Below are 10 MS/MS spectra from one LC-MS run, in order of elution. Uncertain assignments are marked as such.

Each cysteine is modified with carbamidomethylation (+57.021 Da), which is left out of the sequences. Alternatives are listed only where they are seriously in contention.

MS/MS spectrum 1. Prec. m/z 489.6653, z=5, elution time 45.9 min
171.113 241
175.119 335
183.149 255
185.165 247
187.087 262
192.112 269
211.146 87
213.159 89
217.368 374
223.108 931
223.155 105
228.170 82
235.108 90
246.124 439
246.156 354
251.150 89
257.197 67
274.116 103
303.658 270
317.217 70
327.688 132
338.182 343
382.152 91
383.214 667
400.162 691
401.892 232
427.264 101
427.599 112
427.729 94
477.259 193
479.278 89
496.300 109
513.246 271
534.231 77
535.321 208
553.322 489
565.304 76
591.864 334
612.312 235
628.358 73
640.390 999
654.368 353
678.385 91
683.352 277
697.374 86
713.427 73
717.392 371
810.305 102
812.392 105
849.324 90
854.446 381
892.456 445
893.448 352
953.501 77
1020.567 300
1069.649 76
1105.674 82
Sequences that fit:
1) AVEM[Oxidation]DRFN[Deamidated]GKPLISRPVAEGIK: 0.65
Annotation: 171.113 [b2], 317.217 [y3], 427.264 [y12 3+], 427.599 [y12 3+ iso1], 535.321 [y10 2+], 591.864 [y11 2+], 628.358 [y17 3+], 640.390 [y12 2+], 713.427 [y7], 1069.649 [y10]

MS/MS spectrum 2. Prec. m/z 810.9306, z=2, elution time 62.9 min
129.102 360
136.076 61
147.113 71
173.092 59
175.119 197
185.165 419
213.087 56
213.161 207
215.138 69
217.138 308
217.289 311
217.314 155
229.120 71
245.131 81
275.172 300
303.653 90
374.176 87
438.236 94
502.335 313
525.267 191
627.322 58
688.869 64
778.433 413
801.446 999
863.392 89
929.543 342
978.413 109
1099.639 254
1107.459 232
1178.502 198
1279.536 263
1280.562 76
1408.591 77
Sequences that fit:
1) MLEM[Oxidation]GLKPSDILTR at M+1: 0.99
Annotation: 175.119 [y1], 217.138 [a2], 245.131 [b2], 374.176 [b3], 502.335 [y4], 778.433 [prec-CH4SO 2+], 801.446 [y7], 929.543 [y8], 1099.639 [y10]

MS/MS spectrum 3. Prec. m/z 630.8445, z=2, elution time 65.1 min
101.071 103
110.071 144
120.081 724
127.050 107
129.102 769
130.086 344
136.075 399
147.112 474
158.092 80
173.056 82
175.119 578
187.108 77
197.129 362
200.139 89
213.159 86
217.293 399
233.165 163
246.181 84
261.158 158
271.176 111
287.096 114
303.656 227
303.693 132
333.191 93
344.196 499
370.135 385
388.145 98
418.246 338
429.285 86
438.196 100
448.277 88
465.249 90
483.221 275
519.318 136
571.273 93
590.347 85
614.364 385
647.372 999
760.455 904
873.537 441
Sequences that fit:
1) N[Deamidated]GNTLLGAATTVK: 0.98
Annotation: 129.102 [y1-H2O], 130.086 [y1-NH3], 147.112 [y1], 173.056 [b2], 246.181 [y2], 287.096 [b3], 370.135 [b4-H2O], 388.145 [b4], 448.277 [y4], 483.221 [b5-H2O], 519.318 [y5], 590.347 [y6], 647.372 [y7], 760.455 [y8], 873.537 [y9]

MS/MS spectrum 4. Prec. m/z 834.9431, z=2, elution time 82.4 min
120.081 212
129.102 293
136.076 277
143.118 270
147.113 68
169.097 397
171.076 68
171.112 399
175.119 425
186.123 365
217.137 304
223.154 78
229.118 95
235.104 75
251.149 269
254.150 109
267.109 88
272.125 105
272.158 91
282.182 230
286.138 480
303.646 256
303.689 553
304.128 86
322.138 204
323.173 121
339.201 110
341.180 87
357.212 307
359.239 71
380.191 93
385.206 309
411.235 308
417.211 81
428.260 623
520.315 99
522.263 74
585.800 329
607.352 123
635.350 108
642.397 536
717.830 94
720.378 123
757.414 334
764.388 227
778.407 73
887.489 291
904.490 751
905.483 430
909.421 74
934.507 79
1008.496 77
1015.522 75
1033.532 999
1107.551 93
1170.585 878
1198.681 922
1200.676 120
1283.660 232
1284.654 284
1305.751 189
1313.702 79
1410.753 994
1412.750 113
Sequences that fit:
1) IDGVLHEFDTIPGVR at M+1: 0.99
Annotation: 120.081 [imm F], 175.119 [y1], 223.154 [int(LH-CO)], 229.118 [b2], 251.149 [int(LH)], 254.150 [int(PGV)], 267.109 [int(HE)], 272.125 [int(DGV)], 286.138 [b3], 357.212 [a4], 380.191 [int(LHE)], 385.206 [b4], 411.235 [y4-NH3], 428.260 [y4], 585.800 [y10 2+], 607.352 [a6], 635.350 [b6], 642.397 [y6], 720.378 [y13 2+], 757.414 [y7], 764.388 [b7], 904.490 [y8], 1008.496 [b9-H2O], 1015.522 [y9-H2O], 1033.532 [y9], 1170.585 [y10], 1283.660 [y11], 1284.654 [y11 iso1]

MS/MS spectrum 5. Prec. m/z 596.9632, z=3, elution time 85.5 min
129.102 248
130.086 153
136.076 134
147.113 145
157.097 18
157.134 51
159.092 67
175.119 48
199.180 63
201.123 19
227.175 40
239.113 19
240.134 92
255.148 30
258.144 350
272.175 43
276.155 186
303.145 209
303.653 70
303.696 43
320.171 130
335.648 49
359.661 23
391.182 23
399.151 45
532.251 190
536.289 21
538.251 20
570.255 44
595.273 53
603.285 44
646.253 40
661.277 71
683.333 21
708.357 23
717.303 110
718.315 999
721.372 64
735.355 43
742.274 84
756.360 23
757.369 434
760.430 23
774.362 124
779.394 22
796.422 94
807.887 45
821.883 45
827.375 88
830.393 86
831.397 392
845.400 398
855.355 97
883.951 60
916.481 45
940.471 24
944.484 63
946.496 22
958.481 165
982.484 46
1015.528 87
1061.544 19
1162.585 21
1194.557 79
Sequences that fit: unidentified

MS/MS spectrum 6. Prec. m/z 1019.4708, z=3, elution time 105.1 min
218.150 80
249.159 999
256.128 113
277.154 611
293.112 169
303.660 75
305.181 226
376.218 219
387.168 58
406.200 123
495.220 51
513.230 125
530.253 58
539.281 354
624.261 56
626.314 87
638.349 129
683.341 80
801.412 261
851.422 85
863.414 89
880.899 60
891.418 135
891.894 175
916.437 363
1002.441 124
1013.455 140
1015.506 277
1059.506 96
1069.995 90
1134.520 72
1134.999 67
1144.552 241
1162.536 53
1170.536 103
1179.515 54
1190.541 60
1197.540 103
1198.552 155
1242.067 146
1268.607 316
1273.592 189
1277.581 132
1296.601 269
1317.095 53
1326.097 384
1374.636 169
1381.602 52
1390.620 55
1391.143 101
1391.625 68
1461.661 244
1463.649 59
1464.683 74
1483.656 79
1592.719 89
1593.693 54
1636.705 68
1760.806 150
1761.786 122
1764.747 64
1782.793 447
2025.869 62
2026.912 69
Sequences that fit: not identified

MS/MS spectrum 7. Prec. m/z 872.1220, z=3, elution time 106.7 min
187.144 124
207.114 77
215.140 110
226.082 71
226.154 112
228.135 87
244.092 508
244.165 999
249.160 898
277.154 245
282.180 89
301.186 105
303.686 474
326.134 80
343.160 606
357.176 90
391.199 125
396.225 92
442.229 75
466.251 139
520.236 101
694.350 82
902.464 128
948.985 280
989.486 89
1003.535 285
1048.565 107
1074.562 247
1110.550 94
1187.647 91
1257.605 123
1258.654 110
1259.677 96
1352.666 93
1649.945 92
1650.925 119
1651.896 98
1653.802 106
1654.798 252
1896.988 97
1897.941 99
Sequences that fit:
1) YLNEVVPALTEKFN[Deamidated]YTSVMAVPK: 0.80
Annotation: 226.154 [y2-H2O], 244.165 [y2], 249.160 [a2], 277.154 [b2], 282.180 [int(PAL)], 343.160 [int(NEV)], 357.176 [int(LNE)], 391.199 [b3], 442.229 [int(NEVV)], 520.236 [b4], 948.985 [y17 2+], 1110.550 [y10], 1257.605 [y11], 1896.988 [y17]

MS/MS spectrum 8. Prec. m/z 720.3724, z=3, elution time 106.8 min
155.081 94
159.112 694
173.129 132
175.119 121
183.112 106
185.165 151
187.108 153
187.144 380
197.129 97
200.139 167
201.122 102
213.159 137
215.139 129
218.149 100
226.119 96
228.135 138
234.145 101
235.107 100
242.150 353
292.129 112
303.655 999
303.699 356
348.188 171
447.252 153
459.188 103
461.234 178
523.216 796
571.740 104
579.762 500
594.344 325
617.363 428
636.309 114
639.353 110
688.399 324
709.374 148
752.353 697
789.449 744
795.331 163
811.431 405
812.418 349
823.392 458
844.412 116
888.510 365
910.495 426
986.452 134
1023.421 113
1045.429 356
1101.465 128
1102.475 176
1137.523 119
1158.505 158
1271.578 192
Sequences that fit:
1) SNDNHNIVELLVTAGIVNSK + a sodium ion in place of a proton (+21.982 Da) (site open): 0.90
Annotation: 234.145 [y2], 242.150 [int(AGI)], 348.188 [y3], 447.252 [y4], 523.216 [b9 2+], 579.762 [b10 2+], 617.363 [y6], 636.309 [b11 2+], 688.399 [y7], 789.449 [y8], 795.331 [b7], 888.510 [y9], 1045.429 [b9], 1158.505 [b10], 1271.578 [b11]

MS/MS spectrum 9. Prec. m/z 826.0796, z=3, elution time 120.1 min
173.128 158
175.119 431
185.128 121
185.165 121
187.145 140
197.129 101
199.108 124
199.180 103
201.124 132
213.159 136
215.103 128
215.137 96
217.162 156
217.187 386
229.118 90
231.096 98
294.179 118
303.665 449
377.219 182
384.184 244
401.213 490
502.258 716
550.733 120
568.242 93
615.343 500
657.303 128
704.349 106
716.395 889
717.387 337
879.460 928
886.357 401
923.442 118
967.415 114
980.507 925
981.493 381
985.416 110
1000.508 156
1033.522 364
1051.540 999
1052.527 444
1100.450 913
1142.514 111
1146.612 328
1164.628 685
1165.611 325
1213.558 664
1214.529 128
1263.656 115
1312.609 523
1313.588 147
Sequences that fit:
1) EPLMDN[Deamidated]GQVDLVIATYTITPER: 0.85
2) EPLMDNGQ[Deamidated]VDLVIATYTITPER: 0.10
Annotation (best match): 175.119 [y1], 185.128 [int(IA)], 185.165 [int(LV-CO)], 187.145 [int(TI-CO)], 197.129 [int(TI-H2O)], 199.108 [a2], 201.124 [int(DL-CO)], 213.159 [int(LV)], 215.103 [int(VD)], 215.137 [int(TI)], 229.118 [int(DL)], 384.184 [y3-NH3], 401.213 [y3], 502.258 [y4], 568.242 [b5-H2O], 615.343 [y5], 716.395 [y6], 879.460 [y7], 886.357 [b8], 967.415 [b9-H2O], 980.507 [y8], 985.416 [b9], 1033.522 [y9-H2O], 1051.540 [y9], 1100.450 [b10], 1146.612 [y10-H2O], 1164.628 [y10], 1213.558 [b11], 1312.609 [b12]

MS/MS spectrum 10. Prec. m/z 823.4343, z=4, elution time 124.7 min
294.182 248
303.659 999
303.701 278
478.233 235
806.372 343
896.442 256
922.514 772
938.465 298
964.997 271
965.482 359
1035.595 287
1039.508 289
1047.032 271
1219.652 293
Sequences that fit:
1) RLFEALKEINTNNAQGEYYLTDVISIFK at M+1: 0.45
Annotation: 294.182 [y2], 922.514 [y8], 964.997 [b17 2+], 1035.595 [y9]

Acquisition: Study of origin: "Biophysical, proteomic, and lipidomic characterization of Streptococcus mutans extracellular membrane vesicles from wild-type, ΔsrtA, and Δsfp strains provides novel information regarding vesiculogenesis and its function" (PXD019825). The sample was obtained from Streptococcus mutans serotype C. Recorded for this sample: material: cytoplasmic membrane; medium: Terleckyj defined medium; genotype: wild type. Enzymatic digestion was performed using trypsin. Instrument used: Q Exactive HF.